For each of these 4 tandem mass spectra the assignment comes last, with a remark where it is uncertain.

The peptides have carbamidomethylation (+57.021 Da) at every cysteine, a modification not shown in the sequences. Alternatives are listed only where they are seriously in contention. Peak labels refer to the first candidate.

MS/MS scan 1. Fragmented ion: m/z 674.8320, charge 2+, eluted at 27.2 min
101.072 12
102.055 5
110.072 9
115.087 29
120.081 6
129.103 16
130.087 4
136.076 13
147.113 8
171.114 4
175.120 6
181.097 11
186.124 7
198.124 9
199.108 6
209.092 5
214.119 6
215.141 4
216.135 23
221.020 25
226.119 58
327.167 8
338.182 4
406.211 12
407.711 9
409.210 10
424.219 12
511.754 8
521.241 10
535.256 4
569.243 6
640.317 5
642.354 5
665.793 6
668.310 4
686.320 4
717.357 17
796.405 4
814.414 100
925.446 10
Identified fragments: immonium Q 101.072; y1-H2O 129.103; y1-NH3 130.087; y1 147.113; internal PT-CO 171.114; a2 181.097; internal PQ-CO 198.124; internal PT 199.108; b2 209.092; internal PQ 226.119; internal TPQ 327.167; y3 406.211; y7 2+ 407.711; internal PPVD 409.210; internal PTPQ 424.219; y9-NH3 2+ 511.754; y4 521.241; b5 535.256; internal PPVDC 569.243; internal PPVDCV 668.310; y6 717.357; y7-H2O 796.405; y7 814.414; b9-H2O 925.446
Proposed peptide: [Gln->pyro-Glu]-QPTPQPPVDCVK (0.99)

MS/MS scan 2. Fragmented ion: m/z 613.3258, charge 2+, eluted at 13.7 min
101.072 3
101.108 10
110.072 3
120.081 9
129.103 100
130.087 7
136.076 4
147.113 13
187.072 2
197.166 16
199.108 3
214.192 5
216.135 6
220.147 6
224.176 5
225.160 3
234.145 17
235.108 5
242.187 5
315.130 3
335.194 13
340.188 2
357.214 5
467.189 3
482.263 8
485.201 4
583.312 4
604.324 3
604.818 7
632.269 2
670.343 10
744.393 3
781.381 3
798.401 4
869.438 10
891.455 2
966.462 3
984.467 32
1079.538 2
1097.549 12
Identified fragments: a1 101.108; immonium F 120.081; y1-H2O 129.103; y1-NH3 130.087; y1 147.113; a2 214.192; y2-H2O 216.135; b2-H2O 224.176; b2-NH3 225.160; y2 234.145; b2 242.187; b3-NH3 340.188; b3 357.214; precursor-H2O 2+ 604.324; precursor-NH3 2+ 604.818; y8 869.438; y9-H2O 966.462; y9 984.467; b10 1079.538; y10 1097.549
Proposed peptide: KLDSGTFKDSK (0.50) or KLSDGTFKDSK (0.25)
The peaks leave doubt about the order of one residue pair.

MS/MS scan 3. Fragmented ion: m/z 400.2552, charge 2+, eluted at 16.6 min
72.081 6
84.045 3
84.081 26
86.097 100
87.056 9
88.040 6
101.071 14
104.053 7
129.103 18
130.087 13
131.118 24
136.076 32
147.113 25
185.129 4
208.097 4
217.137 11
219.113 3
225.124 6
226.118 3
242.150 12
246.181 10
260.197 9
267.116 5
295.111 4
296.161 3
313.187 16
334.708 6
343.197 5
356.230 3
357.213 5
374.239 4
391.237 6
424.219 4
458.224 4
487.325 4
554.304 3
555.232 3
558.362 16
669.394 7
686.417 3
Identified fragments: immonium V 72.081; immonium Q-NH3 84.045; immonium K-NH3 84.081; immonium L/I 86.097; immonium Q 101.071; y1-H2O 129.103; y1-NH3 130.087; y1 147.113; b2-NH3 225.124; b2 242.150; y2 260.197; b3-NH3 296.161; b3 313.187; b4-NH3 424.219; y4 487.325; y5 558.362; y6-NH3 669.394; y6 686.417
Proposed peptide: LQAQVLK (0.85)

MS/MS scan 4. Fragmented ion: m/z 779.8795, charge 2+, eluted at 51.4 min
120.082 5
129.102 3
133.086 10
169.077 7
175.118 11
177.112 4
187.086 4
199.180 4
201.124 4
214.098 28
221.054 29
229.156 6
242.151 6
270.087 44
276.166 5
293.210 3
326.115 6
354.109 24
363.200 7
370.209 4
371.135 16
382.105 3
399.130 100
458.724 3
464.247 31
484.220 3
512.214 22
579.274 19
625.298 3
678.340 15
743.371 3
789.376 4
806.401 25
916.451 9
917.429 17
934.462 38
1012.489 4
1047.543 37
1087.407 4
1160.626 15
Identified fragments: y1 175.118; internal QLQ 370.209; y7-H2O 2+ 458.724; a4 484.220; b4 512.214; b5 625.298; y6-NH3 789.376; y6 806.401; y7-H2O 916.451; y7-NH3 917.429; y7 934.462; y8 1047.543
Proposed peptide: [Acetyl]-M[Oxidation]PPQLQETRMNR (0.35)

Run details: Digestion of the proteins employed trypsin. Fragmentation was carried out by HCD, with Q Exactive HF as the instrument.